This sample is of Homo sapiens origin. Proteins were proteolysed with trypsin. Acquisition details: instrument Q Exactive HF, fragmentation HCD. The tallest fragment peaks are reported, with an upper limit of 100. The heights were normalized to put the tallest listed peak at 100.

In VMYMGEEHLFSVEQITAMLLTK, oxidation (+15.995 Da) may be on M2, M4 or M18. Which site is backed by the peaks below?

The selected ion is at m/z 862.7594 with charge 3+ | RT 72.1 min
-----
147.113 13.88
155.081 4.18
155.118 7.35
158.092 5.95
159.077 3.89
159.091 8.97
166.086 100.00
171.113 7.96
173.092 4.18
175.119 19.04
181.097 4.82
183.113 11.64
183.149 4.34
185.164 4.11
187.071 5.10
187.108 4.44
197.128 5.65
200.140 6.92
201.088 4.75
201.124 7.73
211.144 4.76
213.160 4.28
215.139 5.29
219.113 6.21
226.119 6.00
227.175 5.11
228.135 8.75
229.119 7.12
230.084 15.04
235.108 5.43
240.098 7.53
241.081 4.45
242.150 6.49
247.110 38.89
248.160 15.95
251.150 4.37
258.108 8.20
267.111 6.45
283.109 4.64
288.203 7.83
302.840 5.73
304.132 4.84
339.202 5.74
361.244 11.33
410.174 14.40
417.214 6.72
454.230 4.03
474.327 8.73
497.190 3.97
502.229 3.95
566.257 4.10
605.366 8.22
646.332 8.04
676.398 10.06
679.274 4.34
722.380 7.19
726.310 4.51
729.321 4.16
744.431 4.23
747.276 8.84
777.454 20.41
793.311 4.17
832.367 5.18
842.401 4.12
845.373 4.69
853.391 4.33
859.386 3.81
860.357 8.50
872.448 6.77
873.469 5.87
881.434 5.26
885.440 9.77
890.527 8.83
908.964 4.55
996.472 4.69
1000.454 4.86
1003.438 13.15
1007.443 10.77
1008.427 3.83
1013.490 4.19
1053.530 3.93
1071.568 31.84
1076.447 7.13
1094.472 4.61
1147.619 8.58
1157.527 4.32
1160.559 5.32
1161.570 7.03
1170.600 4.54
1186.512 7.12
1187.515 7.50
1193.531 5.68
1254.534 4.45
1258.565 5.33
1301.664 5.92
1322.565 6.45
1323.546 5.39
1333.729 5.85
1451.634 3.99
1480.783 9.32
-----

Ion(s) b2 at 247.110, b3 at 410.174 and y20 2+ at 1170.600: match for M2, no match for M4. Putting the modification on M2 matches b2 at 247.110, b3 at 410.174 and y7 at 777.454; putting it on M18 does not. The modified site is M2, giving VM(ox)YMGEEHLFSVEQITAMLLTK.

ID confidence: 99%
Assignments: 147.113 (y1), 183.113 (b2-CH4SO), 219.113 (a2), 247.110 (b2), 248.160 (y2), 304.132 (internal TAM), 361.244 (y3), 410.174 (b3), 417.214 (internal ITAM), 474.327 (y4), 497.190 (b8 2+), 605.366 (y5), 676.398 (y6), 777.454 (y7), 890.527 (y8), 1147.619 (y10), 1161.570 (y20-H2O 2+), 1170.600 (y20 2+), 1322.565 (b11-H2O), 1333.729 (y12), 1480.783 (y13)